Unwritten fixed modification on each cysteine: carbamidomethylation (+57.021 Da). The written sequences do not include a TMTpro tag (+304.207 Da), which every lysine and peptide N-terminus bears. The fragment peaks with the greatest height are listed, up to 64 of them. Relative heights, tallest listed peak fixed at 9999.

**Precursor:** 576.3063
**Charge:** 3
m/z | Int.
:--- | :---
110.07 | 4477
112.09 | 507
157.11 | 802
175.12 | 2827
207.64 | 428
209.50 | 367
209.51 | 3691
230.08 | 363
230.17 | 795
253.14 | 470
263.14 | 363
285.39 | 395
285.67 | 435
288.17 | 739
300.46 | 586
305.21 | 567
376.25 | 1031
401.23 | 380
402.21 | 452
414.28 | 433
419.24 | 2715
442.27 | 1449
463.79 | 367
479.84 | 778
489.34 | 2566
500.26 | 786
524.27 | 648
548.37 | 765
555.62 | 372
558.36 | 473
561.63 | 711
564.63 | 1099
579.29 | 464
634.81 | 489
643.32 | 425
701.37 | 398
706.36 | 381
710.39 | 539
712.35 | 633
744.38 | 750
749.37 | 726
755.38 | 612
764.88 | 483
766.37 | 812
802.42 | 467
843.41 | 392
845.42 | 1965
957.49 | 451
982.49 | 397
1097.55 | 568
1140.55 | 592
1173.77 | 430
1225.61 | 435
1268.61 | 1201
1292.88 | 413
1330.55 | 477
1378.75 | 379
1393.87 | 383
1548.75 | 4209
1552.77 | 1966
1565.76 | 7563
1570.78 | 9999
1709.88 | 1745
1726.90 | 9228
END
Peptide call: HQGTHTGERPFR
Estimated probability: 99%
Modifications: only the fixed ones; Formula: C68[13C]7H116N24[15N]2O21; Matched intensity: 39%; From protein: Zinc finger protein 132 (ZNF132, A0A9F5MUK4); Order not shown by the fragments: G3-T4, H5-E8, P10-F11
Annotated peaks:
H immonium 110.07
R-17 immonium 112.09
y(1)-18 157.11
y(1) 175.12
b(2)^2 285.67
y(4)^2 288.17
tag ion 305.21
y(3)-18 401.23
y(3)-17 402.21
a(1) 414.28
y(3) 419.24
b(1) 442.27
y(8)^2 500.26
y(10)^2 579.29
y(11)-17^2 634.81
y(11)^2 643.32
b(4)-18 710.39
y(6)-17 744.38
y(7)-17 845.42
y(8)-17 982.49
y(10)-17 1140.55
y(11)-17 1268.61
precursor 1726.90

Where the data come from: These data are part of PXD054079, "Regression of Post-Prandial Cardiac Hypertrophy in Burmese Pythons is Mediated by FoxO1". This sample is of Python bivittatus origin. The sample: material: heart ventricle tissue; mixed: pooled feeding timepoints (TMT multiplex). The digesting enzyme was trypsin. The experiment used Q Exactive HF-X as its mass spectrometer. Charge deconvolution was applied to those fragments whose charge was readable.